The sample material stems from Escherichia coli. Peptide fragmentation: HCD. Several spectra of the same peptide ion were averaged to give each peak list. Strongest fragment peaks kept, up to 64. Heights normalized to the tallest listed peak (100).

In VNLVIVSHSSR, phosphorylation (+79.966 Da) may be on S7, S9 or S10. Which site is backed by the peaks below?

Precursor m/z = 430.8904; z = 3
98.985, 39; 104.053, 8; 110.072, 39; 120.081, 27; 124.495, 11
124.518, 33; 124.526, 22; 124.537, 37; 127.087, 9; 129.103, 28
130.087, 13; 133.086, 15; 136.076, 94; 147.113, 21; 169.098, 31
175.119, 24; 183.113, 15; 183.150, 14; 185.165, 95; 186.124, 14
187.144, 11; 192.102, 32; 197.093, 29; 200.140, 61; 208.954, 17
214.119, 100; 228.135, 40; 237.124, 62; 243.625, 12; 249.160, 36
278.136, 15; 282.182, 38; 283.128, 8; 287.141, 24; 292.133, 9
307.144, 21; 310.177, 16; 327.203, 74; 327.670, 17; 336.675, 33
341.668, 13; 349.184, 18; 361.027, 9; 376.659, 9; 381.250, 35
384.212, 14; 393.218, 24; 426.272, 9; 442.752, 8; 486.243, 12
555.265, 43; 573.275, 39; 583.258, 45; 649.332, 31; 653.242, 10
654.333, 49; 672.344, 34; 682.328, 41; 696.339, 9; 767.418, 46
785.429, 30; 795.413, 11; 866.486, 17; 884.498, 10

S7 is the site: VNLVIVS(+79.97)HSSR. Modification at S7 explains y4^2 at 243.625, y3 at 349.184 and y4 at 486.243; modification at S9 does not. y4^2 at 243.625, y3 at 349.184 and y4 at 486.243: consistent with S7, not with S10.

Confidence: 99%
What each peak is: {"214.119": "b2", "327.203": "b3", "654.333": "y6-H3PO4", "767.418": "y7-H3PO4", "555.265": "y5-H3PO4", "110.072": "imm(H)", "197.093": "b2-NH3", "175.119": "y1", "349.184": "y3", "866.486": "y8-H3PO4", "327.670": "y6-H3PO4^2", "310.177": "b3-NH3", "278.136": "y5-H3PO4^2", "384.212": "y7-H3PO4^2", "186.124": "a2", "486.243": "y4", "243.625": "y4^2", "653.242": "y5", "426.272": "b4", "376.659": "y6^2"}